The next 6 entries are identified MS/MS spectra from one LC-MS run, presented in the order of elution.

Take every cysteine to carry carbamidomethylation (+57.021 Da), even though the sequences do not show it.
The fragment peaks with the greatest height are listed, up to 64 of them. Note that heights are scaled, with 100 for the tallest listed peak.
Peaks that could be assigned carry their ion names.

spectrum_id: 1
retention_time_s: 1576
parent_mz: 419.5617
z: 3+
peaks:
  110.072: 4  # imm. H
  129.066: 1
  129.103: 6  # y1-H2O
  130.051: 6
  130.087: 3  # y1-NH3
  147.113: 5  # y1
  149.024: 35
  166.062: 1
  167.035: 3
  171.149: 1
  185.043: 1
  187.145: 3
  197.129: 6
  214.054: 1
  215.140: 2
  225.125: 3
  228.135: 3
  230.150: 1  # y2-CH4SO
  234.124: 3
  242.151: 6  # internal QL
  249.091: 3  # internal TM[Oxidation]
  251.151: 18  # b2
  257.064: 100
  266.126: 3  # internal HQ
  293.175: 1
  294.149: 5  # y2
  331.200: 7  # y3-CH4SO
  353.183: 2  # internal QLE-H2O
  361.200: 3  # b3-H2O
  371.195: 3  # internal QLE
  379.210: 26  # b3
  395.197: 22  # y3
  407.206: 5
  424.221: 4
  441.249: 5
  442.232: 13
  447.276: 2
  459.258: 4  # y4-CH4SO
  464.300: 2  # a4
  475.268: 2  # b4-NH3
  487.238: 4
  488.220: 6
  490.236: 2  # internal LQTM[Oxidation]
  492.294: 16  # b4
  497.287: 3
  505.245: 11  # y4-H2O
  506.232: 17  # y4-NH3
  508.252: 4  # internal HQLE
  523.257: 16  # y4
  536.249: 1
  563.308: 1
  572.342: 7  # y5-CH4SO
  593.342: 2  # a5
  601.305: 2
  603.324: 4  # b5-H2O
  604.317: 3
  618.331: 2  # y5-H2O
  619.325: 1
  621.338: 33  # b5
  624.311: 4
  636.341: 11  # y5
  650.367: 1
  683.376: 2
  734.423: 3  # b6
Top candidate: IHQLELQTM[Oxidation]K
Match probability: 99%
Formula: C54H93N15O17S
Backbone bonds with an ion: 8 of 9

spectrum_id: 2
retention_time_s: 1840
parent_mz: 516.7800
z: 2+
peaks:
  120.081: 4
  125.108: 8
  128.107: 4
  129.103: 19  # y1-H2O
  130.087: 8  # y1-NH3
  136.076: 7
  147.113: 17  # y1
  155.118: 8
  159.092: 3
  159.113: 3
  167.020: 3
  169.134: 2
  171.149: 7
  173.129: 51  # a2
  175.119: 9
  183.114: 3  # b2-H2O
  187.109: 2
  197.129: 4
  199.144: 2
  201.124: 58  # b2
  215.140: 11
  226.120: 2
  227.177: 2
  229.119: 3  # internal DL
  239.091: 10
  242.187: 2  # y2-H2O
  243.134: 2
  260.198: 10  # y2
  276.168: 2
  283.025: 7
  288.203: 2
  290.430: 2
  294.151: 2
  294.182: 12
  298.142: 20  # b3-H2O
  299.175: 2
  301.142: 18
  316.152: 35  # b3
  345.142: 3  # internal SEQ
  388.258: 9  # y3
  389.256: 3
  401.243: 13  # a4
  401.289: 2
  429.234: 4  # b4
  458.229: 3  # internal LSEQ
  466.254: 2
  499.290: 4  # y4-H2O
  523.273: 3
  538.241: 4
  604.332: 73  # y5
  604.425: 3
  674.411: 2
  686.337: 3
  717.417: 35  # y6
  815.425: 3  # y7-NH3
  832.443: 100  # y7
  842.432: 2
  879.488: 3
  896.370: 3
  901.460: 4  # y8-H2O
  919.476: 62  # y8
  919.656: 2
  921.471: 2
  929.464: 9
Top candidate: LSDLSEQLK
Match probability: 90%
Formula: C44H77N11O17
Backbone bonds with an ion: 7 of 8

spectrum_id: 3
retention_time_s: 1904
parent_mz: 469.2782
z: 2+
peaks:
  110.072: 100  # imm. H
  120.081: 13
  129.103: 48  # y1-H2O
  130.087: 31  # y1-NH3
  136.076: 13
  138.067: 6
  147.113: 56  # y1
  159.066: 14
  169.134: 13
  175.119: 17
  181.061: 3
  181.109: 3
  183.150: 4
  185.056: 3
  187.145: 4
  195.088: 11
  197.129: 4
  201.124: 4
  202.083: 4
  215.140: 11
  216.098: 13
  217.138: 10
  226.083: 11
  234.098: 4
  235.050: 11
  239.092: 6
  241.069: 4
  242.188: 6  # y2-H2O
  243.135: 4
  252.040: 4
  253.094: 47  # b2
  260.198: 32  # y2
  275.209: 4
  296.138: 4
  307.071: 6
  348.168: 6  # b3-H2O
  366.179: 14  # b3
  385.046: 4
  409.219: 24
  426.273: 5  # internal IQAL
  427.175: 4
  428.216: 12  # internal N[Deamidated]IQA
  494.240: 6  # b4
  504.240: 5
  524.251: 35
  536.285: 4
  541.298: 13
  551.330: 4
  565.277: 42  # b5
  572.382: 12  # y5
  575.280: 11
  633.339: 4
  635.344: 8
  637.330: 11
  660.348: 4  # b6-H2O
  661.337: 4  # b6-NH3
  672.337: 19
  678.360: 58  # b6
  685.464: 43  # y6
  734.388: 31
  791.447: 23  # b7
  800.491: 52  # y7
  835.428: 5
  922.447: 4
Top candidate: HN[Deamidated]IQALLK
Match probability: 99%
Formula: C42H72N12O12
Backbone bonds with an ion: 7 of 7

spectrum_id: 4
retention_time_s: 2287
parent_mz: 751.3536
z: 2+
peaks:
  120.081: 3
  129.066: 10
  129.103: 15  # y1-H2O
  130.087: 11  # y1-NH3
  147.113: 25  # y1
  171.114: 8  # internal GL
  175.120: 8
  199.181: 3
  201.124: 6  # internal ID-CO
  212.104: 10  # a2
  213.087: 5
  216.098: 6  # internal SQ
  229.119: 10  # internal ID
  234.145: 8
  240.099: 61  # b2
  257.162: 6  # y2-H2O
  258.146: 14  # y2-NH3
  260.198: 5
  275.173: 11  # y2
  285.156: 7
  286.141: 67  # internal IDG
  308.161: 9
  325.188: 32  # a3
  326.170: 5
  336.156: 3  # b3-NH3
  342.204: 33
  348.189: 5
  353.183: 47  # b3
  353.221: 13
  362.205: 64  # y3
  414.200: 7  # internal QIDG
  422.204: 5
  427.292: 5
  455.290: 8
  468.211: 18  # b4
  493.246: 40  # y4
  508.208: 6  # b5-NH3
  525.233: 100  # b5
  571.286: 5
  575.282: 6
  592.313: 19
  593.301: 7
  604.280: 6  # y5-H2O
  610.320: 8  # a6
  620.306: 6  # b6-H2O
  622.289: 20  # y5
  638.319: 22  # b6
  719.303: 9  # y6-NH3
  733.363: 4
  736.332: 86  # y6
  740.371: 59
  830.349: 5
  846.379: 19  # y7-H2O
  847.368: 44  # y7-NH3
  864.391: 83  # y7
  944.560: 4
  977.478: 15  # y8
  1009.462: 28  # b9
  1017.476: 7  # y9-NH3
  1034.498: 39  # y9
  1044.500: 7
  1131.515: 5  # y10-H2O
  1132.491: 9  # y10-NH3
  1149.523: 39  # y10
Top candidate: [Gln->pyro-Glu]-QQIDGLQNEMSQK
Match probability: 99%
Formula: C61H100N18O24S
Backbone bonds with an ion: 11 of 12

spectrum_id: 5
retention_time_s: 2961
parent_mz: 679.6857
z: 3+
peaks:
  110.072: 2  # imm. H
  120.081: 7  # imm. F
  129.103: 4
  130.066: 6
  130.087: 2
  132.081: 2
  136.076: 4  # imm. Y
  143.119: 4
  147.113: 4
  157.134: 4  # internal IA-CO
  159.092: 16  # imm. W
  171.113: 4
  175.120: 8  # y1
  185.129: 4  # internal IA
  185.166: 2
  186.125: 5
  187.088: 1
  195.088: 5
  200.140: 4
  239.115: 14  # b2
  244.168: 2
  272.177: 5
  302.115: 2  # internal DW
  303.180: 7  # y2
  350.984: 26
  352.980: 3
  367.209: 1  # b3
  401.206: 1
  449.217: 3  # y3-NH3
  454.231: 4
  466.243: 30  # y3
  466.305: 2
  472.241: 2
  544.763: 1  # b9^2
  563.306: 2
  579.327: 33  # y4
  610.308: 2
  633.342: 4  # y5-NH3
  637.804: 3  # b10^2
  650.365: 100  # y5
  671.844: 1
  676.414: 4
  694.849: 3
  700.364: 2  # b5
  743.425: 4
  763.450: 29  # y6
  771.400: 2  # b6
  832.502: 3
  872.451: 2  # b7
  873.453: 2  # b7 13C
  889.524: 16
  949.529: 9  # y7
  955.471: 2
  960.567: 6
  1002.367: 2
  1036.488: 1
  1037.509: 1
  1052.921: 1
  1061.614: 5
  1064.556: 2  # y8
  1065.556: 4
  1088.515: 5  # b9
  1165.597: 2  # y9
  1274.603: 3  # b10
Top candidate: THKWFATTDWIAIYQR
Match probability: 99%
Formula: C97H137N25O24
Backbone bonds with an ion: 13 of 15

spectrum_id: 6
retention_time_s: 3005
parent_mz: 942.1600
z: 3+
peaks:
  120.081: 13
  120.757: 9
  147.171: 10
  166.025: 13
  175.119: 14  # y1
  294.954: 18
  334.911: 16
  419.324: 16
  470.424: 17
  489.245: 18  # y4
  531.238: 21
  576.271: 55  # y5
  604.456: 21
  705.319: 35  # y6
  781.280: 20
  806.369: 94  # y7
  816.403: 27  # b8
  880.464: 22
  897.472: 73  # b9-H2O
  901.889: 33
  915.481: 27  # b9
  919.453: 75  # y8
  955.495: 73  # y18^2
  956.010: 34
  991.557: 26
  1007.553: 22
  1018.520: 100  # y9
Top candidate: LQAVSESTVPPSLPVDSVVITESDAQR
Match probability: 90%
Formula: C121H202N32O45
Backbone bonds with an ion: 9 of 26

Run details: Species sampled: Homo sapiens. Digest: trypsin. Fragmentation used: HCD.